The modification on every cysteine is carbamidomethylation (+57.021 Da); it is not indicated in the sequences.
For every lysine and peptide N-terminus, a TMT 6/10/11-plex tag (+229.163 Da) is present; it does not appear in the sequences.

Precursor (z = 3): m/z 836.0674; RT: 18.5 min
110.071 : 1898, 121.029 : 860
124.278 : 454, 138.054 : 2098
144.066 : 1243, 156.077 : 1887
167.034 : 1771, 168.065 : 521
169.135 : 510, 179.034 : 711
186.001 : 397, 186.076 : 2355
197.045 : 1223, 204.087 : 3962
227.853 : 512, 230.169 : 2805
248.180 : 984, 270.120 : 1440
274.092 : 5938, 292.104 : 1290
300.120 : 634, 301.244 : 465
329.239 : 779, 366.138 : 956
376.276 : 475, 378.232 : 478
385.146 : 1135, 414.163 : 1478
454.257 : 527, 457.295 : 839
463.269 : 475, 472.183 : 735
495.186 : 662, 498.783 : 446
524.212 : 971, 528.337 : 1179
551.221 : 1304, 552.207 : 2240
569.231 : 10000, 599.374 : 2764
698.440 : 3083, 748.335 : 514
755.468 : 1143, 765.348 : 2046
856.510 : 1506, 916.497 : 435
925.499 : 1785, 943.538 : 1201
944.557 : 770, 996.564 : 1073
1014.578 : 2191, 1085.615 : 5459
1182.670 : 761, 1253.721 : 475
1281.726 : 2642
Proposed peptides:
* VQAAVGTSAAPVPSDNH + O-linked sugar of composition HexNAc1Hex1NeuAc1 (+656.228 Da) (site open)	0.90
Interpreted peaks:
110.071 imm H
138.054 ox HexNAc fragment
144.066 ox HexNAc fragment
156.077 y1+
168.065 ox HexNAc-2H2O
186.076 ox HexNAc-H2O
204.087 ox HexNAc
230.169 cleaved tag
270.120 y2+
274.092 ox NeuAc-H2O
292.104 ox NeuAc
300.120 int(PSD)
301.244 a1+
329.239 b1+
366.138 ox HexHexNAc
385.146 y3+
414.163 int(PSDN)
457.295 b2+
472.183 y4+
528.337 b3+
551.221 y5-H2O+
552.207 y5-NH3+
569.231 y5+
599.374 b4+
698.440 b5+
748.335 y7-NH3+
755.468 b6+
765.348 y7+
856.510 b7+
925.499 Y0++
943.538 b8+
996.564 b9-H2O+
1014.578 b9+
1085.615 b10+
1182.670 b11+
1281.726 b12+

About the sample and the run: Sample source (organism): Homo sapiens. Experimental condition: material: vitreous humor. Peptides were produced with trypsin as the protease. The mass spectrometer used was Orbitrap Exploris 480, with HCD as the fragmentation method.